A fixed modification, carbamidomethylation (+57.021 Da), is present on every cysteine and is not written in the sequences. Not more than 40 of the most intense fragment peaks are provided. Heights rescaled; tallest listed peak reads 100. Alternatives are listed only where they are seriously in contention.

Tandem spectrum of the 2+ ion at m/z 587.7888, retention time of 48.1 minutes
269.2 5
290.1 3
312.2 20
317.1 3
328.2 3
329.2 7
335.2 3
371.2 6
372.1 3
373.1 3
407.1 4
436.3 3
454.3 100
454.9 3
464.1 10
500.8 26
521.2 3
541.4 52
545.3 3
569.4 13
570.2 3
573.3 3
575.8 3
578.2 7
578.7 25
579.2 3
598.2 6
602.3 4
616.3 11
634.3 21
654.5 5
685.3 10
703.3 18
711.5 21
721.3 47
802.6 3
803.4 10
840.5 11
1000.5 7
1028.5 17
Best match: SSCEGLSPPIK, probability 0.99
Molecular formula: C49H83N13O18S; Calculated monoisotopic mass: 1173.5700 Da; Precursor error: -5.9 ppm; Bond coverage: 7 of 10; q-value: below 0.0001; Protein: Uncharacterized protein (AB1Y20_015623, A0AB34K125); Species: Prymnesium parvum
Identified fragments:
mz,ion
454.3,y4
541.4,y5
654.5,y6
711.5,y7
840.5,y8
500.8,y9++
335.2,b3
464.1,b4
521.2,b5
634.3,b6
721.3,b7
1028.5,b10
317.1,b3-H2O
616.3,b6-H2O
703.3,b7-H2O
578.7,parent-H2O++

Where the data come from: This one is from Prymnesium parvum. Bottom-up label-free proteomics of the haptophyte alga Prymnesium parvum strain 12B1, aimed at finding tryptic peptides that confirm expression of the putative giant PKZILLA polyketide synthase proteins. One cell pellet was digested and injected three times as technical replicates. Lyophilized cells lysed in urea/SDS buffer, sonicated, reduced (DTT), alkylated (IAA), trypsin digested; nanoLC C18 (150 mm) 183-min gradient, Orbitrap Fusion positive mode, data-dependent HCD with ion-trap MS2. Conditions of this sample: strain: 12B1; material: lyophilized cell pellet; extract: tryptic peptides (urea/SDS lysate). Proteolytic enzyme: trypsin. For these measurements the instrument was Orbitrap Fusion and fragmentation was done by CID. Low-resolution MS/MS; allow 0.5 m/z on fragment masses.